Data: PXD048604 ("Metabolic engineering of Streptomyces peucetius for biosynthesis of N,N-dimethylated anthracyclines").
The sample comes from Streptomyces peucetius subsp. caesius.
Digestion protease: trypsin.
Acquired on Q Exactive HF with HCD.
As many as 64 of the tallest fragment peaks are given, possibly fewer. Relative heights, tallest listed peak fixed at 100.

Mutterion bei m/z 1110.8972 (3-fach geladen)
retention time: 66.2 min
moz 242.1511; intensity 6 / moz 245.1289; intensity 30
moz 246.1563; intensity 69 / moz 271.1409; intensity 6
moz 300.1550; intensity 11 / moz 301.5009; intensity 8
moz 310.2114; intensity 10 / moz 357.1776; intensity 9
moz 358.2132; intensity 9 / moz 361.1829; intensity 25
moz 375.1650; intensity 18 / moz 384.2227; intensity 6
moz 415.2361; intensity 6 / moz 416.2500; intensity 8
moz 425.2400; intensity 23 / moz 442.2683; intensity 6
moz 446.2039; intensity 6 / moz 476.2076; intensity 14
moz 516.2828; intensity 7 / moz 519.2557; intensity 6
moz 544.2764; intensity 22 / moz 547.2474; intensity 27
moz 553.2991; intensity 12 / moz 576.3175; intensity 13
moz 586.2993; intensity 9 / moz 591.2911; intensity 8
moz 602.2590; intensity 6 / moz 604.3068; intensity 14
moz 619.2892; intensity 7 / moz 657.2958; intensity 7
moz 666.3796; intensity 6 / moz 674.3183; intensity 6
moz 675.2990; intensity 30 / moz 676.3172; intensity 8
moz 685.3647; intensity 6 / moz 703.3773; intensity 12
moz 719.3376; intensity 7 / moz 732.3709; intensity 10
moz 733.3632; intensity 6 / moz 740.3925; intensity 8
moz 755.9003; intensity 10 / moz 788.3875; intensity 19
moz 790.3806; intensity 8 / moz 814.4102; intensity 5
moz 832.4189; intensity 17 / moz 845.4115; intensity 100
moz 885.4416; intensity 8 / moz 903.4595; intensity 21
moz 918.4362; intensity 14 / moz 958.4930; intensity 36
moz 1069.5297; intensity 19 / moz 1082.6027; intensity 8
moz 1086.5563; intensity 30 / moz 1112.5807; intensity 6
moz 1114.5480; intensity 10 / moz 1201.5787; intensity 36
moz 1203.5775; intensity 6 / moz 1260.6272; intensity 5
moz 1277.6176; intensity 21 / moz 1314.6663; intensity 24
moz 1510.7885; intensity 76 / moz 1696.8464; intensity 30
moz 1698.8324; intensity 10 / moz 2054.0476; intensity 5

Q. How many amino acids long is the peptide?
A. Residue count: 32.

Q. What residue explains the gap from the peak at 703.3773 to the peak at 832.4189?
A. Observed difference: 129.0416. Matching residue: glutamate (E). Residue mass: 129.0426.

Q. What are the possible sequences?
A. ALAGAGYVEAPNYPFIGEPVLDQLGLQADDAR - 0.99

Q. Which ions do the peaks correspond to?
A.
internal QL: 242.1511
internal PF: 245.1289
y2: 246.1563
internal VEA: 300.1550
internal PVL: 310.2114
internal LDQ: 357.1776
internal PFI: 358.2132
y3: 361.1829
internal PNY: 375.1650
b5: 384.2227
internal PFIG: 415.2361
internal PVLD: 425.2400
internal APNY: 446.2039
y4: 476.2076
internal PFIGE: 544.2764
y5: 547.2474
internal PVLDQ: 553.2991
a7: 576.3175
b7-18: 586.2993
b7: 604.3068
internal PNYPF: 619.2892
y6-18: 657.2958
internal PVLDQL: 666.3796
y6: 675.2990
b8-18: 685.3647
b8: 703.3773
internal PNYPFI: 732.3709
y14^2: 755.9003
y7: 788.3875
b9-18: 814.4102
b9: 832.4189
y8: 845.4115
b10-18: 885.4416
b10: 903.4595
y9: 958.4930
y10-17: 1069.5297
y10: 1086.5563
b12: 1114.5480
y11: 1201.5787
b13: 1277.6176
y12: 1314.6663
y14: 1510.7885
y16: 1696.8464
y19: 2054.0476

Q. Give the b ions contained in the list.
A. b5, b7, b8, b9, b10, b12 and b13.

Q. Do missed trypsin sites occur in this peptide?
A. No.